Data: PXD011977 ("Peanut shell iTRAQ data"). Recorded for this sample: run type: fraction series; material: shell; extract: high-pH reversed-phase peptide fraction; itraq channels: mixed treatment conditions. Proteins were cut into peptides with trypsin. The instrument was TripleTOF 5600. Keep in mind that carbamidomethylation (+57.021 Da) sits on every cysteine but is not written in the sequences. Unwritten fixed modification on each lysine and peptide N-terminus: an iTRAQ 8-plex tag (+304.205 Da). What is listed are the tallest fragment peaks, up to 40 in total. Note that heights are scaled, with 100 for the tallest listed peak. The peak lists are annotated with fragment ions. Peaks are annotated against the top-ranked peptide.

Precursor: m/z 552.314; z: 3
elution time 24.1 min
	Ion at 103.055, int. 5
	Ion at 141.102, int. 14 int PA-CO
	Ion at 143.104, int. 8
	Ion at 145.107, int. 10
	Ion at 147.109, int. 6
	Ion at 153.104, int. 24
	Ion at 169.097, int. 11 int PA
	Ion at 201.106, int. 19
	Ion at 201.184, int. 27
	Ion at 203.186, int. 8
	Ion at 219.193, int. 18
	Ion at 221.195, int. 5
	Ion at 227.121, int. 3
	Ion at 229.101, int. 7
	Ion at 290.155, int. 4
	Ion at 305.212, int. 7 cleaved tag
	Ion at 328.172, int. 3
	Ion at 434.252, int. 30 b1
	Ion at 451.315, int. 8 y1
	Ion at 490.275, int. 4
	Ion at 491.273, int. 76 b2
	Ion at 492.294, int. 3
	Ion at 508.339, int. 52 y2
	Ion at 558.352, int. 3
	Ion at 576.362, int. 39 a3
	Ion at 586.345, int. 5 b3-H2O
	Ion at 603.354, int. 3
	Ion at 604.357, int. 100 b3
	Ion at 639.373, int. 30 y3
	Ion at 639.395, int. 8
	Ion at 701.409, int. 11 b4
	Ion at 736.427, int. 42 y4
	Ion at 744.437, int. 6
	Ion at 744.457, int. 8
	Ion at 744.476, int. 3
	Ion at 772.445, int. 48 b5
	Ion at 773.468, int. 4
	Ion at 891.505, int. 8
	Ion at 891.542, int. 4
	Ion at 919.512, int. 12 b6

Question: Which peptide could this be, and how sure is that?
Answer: EGLPAFPMGK (99%)

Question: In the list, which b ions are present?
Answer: b1, b2, b3, b4, b5 and b6.